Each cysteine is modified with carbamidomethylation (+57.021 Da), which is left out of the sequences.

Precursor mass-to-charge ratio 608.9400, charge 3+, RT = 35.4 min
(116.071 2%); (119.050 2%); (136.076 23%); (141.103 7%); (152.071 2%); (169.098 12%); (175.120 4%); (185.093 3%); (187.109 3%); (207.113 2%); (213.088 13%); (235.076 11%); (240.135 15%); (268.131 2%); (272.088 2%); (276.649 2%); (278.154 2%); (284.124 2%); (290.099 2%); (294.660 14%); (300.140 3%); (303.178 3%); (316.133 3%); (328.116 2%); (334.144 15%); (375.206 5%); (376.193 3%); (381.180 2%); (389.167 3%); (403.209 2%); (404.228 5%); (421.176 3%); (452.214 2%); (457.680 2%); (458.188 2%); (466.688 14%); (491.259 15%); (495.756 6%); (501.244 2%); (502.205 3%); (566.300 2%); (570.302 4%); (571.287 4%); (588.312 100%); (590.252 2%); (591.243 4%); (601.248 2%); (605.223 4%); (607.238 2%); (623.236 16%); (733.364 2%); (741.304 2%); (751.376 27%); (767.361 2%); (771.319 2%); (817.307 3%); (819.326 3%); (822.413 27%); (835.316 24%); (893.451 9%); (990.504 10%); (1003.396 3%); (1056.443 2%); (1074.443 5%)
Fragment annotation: 175.12 [y1 +R]; 303.18 [y3 +AG]; 404.23 [y4 +T]; 491.26 [y5 +S]; 588.31 [y6 +P]; 294.66 [y6++]; 751.38 [y7 +Y]; 376.19 [y7++]; 822.41 [y8 +A]; 893.45 [y9 +A]; 990.50 [y10 +P]; 495.76 [y10++]; 235.08 [b2 +M[Oxidation]S]; 334.14 [b3 +V]; 421.18 [b4 +S]; 623.24 [b6 +SD]; 835.32 [b8 +PD]; 1074.44 [b11 +PAA]; 570.30 [y6-H2O]; 571.29 [y6-NH3]; 733.36 [y7-H2O]; 316.13 [b3-H2O]; 605.22 [b6-H2O]; 771.32 [b8-CH4SO]; 817.31 [b8-H2O]; 1056.44 [b11-H2O]; 141.10 [internal PA-CO]; 169.10 [internal PA]; 185.09 [internal PS]; 187.11 [internal SV]; 213.09 [internal DP]; 240.14 [internal PAA]; 272.09 [internal SSD-H2O]; 284.12 [internal DPA]; 290.10 [internal SSD]; 328.12 [internal DPD]; 381.18 [internal PDPA]; 389.17 [internal VSSD]; 452.21 [internal PDPAA]; 136.08 [imm. Y]
Potential peptides:
#1 M[Oxidation]SVSSDPDPAAYPSTAGR (prob. 90%)
Mods: oxidation on M1 | Error: -0.8 ppm | Intensity explained: 86% | Protein: C-Jun-amino-terminal kinase-interacting protein 1 (MAPK8IP1, Q9UQF2) | Position in protein: 307-324 | Species: Homo sapiens | Measured neutral mass: 1823.798 Da

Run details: The biological source of the sample is Homo sapiens. Proteins were subjected to digestion with trypsin. The fragments were produced by HCD.